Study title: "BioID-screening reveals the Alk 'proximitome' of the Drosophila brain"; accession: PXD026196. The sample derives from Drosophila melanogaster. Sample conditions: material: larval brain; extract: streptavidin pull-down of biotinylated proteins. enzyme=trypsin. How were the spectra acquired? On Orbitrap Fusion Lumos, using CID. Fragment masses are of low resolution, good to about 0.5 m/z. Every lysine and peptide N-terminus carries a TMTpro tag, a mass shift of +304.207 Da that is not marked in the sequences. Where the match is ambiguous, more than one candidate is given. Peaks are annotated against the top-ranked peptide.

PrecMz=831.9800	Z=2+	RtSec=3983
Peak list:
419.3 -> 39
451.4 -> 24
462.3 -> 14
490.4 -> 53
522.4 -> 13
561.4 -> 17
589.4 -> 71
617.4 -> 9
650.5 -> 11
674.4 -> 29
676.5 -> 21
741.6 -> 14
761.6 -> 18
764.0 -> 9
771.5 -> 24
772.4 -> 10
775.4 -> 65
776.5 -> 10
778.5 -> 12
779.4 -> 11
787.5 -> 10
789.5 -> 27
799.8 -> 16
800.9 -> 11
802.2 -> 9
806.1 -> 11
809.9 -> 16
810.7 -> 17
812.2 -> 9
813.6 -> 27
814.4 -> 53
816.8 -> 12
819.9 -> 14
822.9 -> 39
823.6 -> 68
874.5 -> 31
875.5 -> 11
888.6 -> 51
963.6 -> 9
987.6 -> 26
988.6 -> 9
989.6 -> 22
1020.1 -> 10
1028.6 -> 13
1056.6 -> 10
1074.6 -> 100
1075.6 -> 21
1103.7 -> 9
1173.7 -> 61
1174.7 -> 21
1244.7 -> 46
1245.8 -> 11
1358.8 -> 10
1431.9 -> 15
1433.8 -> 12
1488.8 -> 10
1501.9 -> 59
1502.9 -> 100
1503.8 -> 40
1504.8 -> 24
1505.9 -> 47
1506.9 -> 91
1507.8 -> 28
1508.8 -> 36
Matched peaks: 617.4 [y7] | 674.4 [y8] | 775.4 [y9] | 874.5 [y10] | 987.6 [y11] | 1074.6 [y12] | 1173.7 [y13] | 1244.7 [y14] | 419.3 [b1] | 490.4 [b2] | 589.4 [b3] | 676.5 [b4] | 789.5 [b5] | 888.6 [b6] | 989.6 [b7] | 1103.7 [b9] | 1431.9 [b13] | 1488.8 [b14] | 1056.6 [y12-H2O] | 771.5 [b5-H2O] | 1028.6 [b8-H2O] | 462.3 [a2] | 561.4 [a3] | 761.6 [a5] | 822.9 [prec-H2O^2+] | 776.5 [y9 13C] | 875.5 [y10 13C] | 988.6 [y11 13C] | 1075.6 [y12 13C] | 1245.8 [y14 13C]
Best match: NAVSLVTGGASGLGR
Confidence: firm, 99%
Formula: C64[13C]7H124N20[15N]2O23 | Error: +4.2 ppm | Bond coverage: 11 of 14 | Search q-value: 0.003 | From protein: 3-hydroxyacyl-CoA dehydrogenase type-2 (scu, O18404) | Position in protein: 4-18 | Measured neutral mass: 1661.945 Da